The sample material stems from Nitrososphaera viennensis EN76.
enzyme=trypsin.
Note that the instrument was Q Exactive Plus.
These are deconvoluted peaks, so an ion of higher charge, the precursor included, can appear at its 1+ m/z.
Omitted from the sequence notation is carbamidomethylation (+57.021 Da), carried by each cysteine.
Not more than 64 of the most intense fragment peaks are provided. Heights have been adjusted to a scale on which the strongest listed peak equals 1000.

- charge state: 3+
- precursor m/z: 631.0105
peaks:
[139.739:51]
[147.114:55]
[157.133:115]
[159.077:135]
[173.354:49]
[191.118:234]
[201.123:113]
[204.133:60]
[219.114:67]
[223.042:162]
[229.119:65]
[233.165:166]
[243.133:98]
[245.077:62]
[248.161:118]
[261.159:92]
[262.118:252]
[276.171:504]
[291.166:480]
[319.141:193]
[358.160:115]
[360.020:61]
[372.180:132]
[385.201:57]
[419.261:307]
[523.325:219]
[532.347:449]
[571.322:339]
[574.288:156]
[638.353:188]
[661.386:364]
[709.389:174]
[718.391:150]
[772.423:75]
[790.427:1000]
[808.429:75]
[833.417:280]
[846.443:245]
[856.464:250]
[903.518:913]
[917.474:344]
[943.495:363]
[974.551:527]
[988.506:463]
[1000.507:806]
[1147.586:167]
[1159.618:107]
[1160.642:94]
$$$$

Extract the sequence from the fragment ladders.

The precursor has m/z 631.0105 and charge 3+, which gives a neutral mass of 1890.010 Da.

Here is the y series, read from the C-terminus and starting from water plus a proton (19.018):
y1 147.114: +128.096 = K
y2 204.133: +57.019 = G
y3 291.166: +87.033 = S
y4 419.261: +128.095 = K
y5 532.347: +113.086 = L/I
y6 661.386: +129.039 = E
y7 790.427: +129.041 = E
y8 903.518: +113.091 = L/I
y9 974.551: +71.033 = A
y11 1159.618: +185.067 = tentatively A + N, or G + Q, order unknown
Taking the last y ion from MH+ leaves 731.40 = a gap of unknown composition

b fragments, read from the N-terminus, starting with one proton (1.007):
b2 276.171: +275.164 = tentatively F + K, order unknown
b ion 846.443: +570.272 = a gap of unknown composition
b ion 917.474: +71.031 = A
b ion 988.506: +71.032 = A

Joining the ladders at b 276.171 and y 1159.618: 456.24 = a gap of unknown composition
Joining the ladders at b 846.443 and y 1159.618: 114.04 = N

What the steps support is [gap 275.164][gap 456.24]NAALEELKSGK; they leave the rest open. I and L are not distinguished.

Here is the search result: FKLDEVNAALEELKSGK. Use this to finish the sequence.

FK accounts for the 275.164 gap (calc. 275.163).
LDEV accounts for the 456.24 gap (calc. 456.222).
The peptide's calculated mass is 1890.010 Da.

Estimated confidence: secure
What each peak is:
147.11	y1
201.12	internal LD-CO
204.13	y2
229.12	internal LD
243.13	internal LE
245.08	internal DE
276.17	b2
291.17	y3
358.16	internal LDE
419.26	y4
532.35	y5
571.32	y11-H2O^2+
661.39	y6
772.42	y7-H2O
790.43	y7
808.43	y15^2+
846.44	b7
903.52	y8
917.47	b8
974.55	y9
988.51	b9
1159.62	y11